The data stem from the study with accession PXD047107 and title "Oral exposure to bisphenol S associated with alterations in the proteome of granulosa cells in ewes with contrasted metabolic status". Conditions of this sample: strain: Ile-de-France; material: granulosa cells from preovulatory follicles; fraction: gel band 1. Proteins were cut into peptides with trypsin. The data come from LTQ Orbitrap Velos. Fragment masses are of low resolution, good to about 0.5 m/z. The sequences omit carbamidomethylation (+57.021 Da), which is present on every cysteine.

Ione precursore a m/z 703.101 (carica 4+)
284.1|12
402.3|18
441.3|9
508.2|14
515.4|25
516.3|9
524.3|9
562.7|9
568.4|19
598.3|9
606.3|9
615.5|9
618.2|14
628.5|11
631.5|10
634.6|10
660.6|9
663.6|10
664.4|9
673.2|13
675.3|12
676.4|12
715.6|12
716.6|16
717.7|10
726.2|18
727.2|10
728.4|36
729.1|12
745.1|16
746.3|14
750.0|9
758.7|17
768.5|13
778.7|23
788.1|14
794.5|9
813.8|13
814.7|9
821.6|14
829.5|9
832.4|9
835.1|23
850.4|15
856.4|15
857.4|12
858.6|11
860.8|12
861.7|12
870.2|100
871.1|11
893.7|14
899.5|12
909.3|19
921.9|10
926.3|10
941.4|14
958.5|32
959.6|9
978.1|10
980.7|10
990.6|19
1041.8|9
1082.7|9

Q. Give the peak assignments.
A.
| m/z | ion |
|---|---|
| 870.2 | y15^2 |
| 728.4 | b7 or y13^2 |
| 958.5 | b9 |
| 778.7 | y7 |
| 893.7 | y8 |
| 821.6 | y14^2 |
| 829.5 | b8 |
| 959.6 | b9 iso1 |
| 441.3 | b5 |
| 1041.8 | y18^2 |

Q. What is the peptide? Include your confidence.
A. LGAQATWTELPWPHTKVDGALCTEK
Confidence in the match: 90%